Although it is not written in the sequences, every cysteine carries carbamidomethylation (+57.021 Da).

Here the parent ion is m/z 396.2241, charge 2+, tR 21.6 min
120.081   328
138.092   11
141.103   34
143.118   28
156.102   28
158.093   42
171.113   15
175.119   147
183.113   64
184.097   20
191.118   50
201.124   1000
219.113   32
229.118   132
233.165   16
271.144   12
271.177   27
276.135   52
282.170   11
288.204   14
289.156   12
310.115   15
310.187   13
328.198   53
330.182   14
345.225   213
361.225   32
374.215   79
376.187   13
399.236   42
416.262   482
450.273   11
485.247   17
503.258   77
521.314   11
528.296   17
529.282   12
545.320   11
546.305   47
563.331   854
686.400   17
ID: DLFAGIR - 99%
Formula: C36H58N10O10
Intensity explained: 87%
Bond coverage: 5 of 6
Species: Vibrio cholerae
Stretches of unproven order: D1-L2
Peak identities:
175.119,y1
288.204,y2
345.225,y3
416.262,y4
563.331,y5
282.170,y5 2+
229.118,b2
376.187,b3
158.093,y1-NH3
271.177,y2-NH3
328.198,y3-NH3
399.236,y4-NH3
546.305,y5-NH3
201.124,a2
143.118,int. GI-CO
171.113,int. GI
191.118,int. FA-CO
219.113,int. FA
276.135,int. FAG
120.081,Imm-F

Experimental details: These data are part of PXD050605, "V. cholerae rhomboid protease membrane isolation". Biological source: Vibrio cholerae O1 biovar El Tor str. N16961. Conditions of this sample: strain: N16961; material: membrane fraction; fraction: gel band 10. Enzyme used for proteolysis: trypsin. Which instrument? Orbitrap Fusion Lumos.